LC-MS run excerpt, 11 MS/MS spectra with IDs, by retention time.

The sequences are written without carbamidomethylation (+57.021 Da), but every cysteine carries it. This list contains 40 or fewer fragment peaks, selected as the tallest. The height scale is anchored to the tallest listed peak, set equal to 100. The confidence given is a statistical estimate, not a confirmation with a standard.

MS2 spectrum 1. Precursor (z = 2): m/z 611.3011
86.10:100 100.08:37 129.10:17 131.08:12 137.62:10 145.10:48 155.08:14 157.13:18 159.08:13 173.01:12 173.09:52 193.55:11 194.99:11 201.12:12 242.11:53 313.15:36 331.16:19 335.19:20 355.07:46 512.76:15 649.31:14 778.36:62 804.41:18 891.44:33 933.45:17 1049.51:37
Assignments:
  335.19 y3
  649.31 y6
  778.36 y7
  891.44 y8
  1049.51 y10
  173.09 b2
  331.16 b4
  129.10 y1-H2O
  155.08 b2-H2O
  242.11 b3-H2O
  313.15 b4-H2O
  145.10 a2
  131.08 int SA-CO
  159.08 int SA
  86.10 Imm-L/I
Putative peptide: ATSAIENAETSK 90%
Modified residues: none
Source protein: ATP synthase epsilon chain, chloroplastic (atpE, A0T0R7)

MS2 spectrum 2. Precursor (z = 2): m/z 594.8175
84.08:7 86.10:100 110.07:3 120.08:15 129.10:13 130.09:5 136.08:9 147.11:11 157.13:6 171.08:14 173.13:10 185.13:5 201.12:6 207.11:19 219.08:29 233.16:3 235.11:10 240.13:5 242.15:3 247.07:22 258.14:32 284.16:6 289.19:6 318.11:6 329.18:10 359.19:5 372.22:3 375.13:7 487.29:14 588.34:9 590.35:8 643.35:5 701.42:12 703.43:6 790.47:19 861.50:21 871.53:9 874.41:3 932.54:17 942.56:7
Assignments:
  147.11 y1
  487.29 y5
  588.34 y6
  701.42 y7
  871.53 y9
  942.56 y10
  247.07 b2
  318.11 b3
  375.13 b4
  129.10 y1-H2O
  130.09 y1-NH3
  372.22 y4-H2O
  219.08 a2
  240.13 int PAA
  242.15 int AGL
  84.08 Imm-K-NH3
  86.10 Imm-L/I
Putative peptide: DMAGLLTPAATK 99%
Modified residues: none
Source protein: Pyruvate carboxylase (THAPSDRAFT_269908, B8CE42)

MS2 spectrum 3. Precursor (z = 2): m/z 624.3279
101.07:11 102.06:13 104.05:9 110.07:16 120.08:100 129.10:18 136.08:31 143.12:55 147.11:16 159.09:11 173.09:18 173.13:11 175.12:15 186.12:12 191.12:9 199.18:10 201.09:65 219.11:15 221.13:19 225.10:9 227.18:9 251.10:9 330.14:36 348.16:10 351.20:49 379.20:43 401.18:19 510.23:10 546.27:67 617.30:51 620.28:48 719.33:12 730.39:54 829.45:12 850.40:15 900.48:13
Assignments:
  147.11 y1
  546.27 y5
  617.30 y6
  730.39 y7
  829.45 y8
  900.48 y9
  201.09 b2
  348.16 b3
  129.10 y1-H2O
  186.12 y2-H2O
  330.14 b3-H2O
  401.18 b4-H2O
  102.06 a1
  173.09 a2
  191.12 int AF-CO
  219.11 int AF
  104.05 Imm-M
  120.08 Imm-F
Putative peptide: EAFAVIAPNMGK 99%
Modified residues: none
Source protein: 4-hydroxy-tetrahydrodipicolinate reductase (THAPSDRAFT_28544, B8C5E0)

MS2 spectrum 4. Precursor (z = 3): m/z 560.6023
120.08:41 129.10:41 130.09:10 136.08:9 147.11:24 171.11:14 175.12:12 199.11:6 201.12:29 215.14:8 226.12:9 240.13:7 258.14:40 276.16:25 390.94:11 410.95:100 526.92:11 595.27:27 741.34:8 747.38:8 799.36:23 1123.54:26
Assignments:
  147.11 y1
  276.16 y2
  595.27 y5
  799.36 y7
  1123.54 y10
  741.34 y13^2+
  526.92 y14^3+
  199.11 b2
  129.10 y1-H2O
  130.09 y1-NH3
  258.14 y2-H2O
  171.11 a2
  120.08 Imm-F
Putative peptide: TPDDKPLNGFGFDEK 90%
Modified residues: none

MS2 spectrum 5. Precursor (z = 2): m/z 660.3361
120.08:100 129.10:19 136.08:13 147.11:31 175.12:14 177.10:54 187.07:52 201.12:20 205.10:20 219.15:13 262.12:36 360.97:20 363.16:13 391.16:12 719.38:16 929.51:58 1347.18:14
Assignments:
  147.11 y1
  719.38 y7
  929.51 y9
  205.10 b2
  262.12 b3
  391.16 b4
  129.10 y1-H2O
  177.10 a2
  363.16 a4
  187.07 int GE
  120.08 Imm-F
Putative peptide: GFGEPIAMEGALK 90%
Modified residues: none
Source protein: Glutamine--fructose-6-phosphate aminotransferase [isomerizing] (GFA_2, B8CDW8)

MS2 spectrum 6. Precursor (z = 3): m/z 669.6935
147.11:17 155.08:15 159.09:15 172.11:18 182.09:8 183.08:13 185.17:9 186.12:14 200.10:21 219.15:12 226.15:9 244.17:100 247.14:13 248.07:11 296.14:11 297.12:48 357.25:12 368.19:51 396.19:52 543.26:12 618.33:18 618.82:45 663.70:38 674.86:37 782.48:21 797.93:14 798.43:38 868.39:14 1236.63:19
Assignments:
  147.11 y1
  244.17 y2
  357.25 y3
  782.48 y7
  618.33 y12^2+
  674.86 y13^2+
  797.93 y15^2+
  200.10 b2
  226.15 y2-H2O
  182.09 b2-H2O
  183.08 b2-NH3
  296.14 b3-H2O
  297.12 b3-NH3
  396.19 b4-NH3
  543.26 b5-NH3
  172.11 a2
  663.70 p-H2O^3+
  219.15 int VF-CO
  247.14 int VF
Putative peptide: QANVFVIGSGDHPQVTLPK 90%
Modified residues: none
Source protein: 40S ribosomal protein S4 (RS4, B8BVV7)

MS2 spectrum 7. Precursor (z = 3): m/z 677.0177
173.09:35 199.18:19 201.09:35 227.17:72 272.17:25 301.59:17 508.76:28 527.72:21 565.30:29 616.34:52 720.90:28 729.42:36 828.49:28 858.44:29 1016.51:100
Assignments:
  272.17 y2
  616.34 y5
  729.42 y6
  828.49 y7
  720.90 y14^2+
  858.44 y17^2+
  201.09 b2
  173.09 a2
Putative peptide: EALGSMGNDAALAVLSEKPR 90%
Modified residues: none

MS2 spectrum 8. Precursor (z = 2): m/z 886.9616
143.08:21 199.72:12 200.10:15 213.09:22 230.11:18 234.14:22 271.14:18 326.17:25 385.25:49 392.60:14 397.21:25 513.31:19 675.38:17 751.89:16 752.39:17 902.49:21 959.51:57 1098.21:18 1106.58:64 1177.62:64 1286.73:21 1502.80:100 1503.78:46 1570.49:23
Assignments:
  234.14 y2
  675.38 y6
  902.49 y8
  959.51 y9
  1106.58 y10
  1177.62 y11
  1502.80 y14
  751.89 y14^2+
  143.08 b2
  271.14 b3
  200.10 int AQ
  213.09 int PD
  326.17 int PDL
  397.21 int PDLA
  752.39 y14^2+ isotope
Putative peptide: AAQPDLAFGQVAQEISK 99%
Modified residues: none
Source protein: HMG box domain-containing protein (THAPSDRAFT_36592, B8LC25)

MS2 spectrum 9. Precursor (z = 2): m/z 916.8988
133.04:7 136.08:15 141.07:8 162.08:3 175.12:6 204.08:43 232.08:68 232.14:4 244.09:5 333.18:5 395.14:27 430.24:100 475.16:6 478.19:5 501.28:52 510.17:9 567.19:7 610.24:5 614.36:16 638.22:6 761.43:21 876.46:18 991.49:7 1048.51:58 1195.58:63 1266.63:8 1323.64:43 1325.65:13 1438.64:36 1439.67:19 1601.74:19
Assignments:
  175.12 y1
  232.14 y2
  333.18 y3
  430.24 y4
  501.28 y5
  614.36 y6
  761.43 y7
  876.46 y8
  991.49 y9
  1048.51 y10
  1195.58 y11
  1266.63 y12
  1323.64 y13
  1438.64 y14
  1601.74 y15
  232.08 b2
  395.14 b3
  510.17 b4
  567.19 b5
  638.22 b6
  133.04 a1
  204.08 a2
  244.09 int DGA
  136.08 Imm-Y
Putative peptide: CAYDGAFGDDFLAPTGR 99%
Modified residues: only the fixed ones
Source protein: Fucoxanthin chlorophyll a/c protein-LI818 clade (Lhcx6_1, B5YLU3)

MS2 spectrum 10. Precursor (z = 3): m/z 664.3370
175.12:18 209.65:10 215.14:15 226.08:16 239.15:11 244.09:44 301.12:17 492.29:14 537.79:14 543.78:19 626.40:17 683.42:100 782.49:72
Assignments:
  175.12 y1
  626.40 y5
  683.42 y6
  782.49 y7
  244.09 b2
  301.12 b3
  226.08 b2-H2O
Putative peptide: NEGLDYFNQQVGPQILR 90%
Modified residues: none
Source protein: Ribulose bisphosphate carboxylase large chain (rbcL, A0T0N6)

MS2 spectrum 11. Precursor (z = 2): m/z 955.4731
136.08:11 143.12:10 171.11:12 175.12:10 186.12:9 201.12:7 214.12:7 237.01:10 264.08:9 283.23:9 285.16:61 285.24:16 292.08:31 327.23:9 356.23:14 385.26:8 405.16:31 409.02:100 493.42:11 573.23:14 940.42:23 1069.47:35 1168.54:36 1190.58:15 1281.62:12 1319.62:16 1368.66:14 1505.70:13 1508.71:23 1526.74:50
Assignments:
  940.42 y8
  1069.47 y9
  1168.54 y10
  1281.62 y11
  1368.66 y12
  1526.74 y14
  171.11 b2
  285.16 b3
  201.12 y2-NH3
  1508.71 y14-H2O
  143.12 a2
  186.12 int NV-CO
  214.12 int NV
  136.08 Imm-Y
Putative peptide: GLNVGTSLVEDDYVETAK 90%
Modified residues: none
Source protein: Phosphoglycerate kinase (THAPS_270304, B5YN92)

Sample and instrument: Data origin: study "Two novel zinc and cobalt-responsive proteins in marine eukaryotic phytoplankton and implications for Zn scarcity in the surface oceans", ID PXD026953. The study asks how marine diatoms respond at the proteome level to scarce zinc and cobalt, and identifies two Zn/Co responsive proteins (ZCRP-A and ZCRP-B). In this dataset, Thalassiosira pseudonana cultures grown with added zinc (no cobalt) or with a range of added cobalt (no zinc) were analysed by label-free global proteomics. Log-phase biomass pooled from duplicate cultures; SDS/HEPES lysis, DTT/iodoacetamide, magnetic bead (SP3-like) cleanup, overnight trypsin digestion; reverse-phase LC-MS/MS on a Q Exactive, technical triplicate injections, spectral counting. The sample: organism: Thalassiosira pseudonana; strain: CCMP1335; material: whole cells; treatment: zinc added (no cobalt); time: log phase; medium: EDTA-buffered trace metal seawater medium. Digested with trypsin. The experiment used Q Exactive as its mass spectrometer.